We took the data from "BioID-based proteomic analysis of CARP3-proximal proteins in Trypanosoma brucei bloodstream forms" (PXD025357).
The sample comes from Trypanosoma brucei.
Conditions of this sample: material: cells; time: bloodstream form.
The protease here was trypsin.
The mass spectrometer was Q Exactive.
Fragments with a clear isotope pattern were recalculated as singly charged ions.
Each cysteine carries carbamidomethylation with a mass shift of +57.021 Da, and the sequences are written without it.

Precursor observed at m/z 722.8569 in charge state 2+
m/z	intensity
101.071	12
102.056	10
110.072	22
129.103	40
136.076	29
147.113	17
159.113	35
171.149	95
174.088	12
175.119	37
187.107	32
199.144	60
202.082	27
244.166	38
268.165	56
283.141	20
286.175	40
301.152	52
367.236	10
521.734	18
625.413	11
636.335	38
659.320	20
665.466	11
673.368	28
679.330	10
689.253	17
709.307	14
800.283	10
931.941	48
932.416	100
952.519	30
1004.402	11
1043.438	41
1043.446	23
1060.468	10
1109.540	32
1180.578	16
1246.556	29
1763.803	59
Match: VVSVQGTDDHYPK, 99%
Mods: none; Precursor error: -0.1 ppm; Share of listed intensity explained: 56%; Bond coverage: 7 of 12; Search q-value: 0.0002; From protein: Heat shock protein, putative (Tb10.389.0880, Q388X2); Residues: 432-444; Protein's organism: Trypanosoma brucei
Peak labels:
101.071  imm. Q
110.072  imm. H
129.103  y1-H2O
136.076  imm. Y
147.113  y1
159.113  internal VS-CO
171.149  a2
187.107  internal VS
199.144  b2
244.166  y2
268.165  b3-H2O
286.175  b3
367.236  b4-H2O
521.734  y9-H2O 2+
659.320  y5
932.416  y8
1043.446  y9-NH3
1060.468  y9
1246.556  y11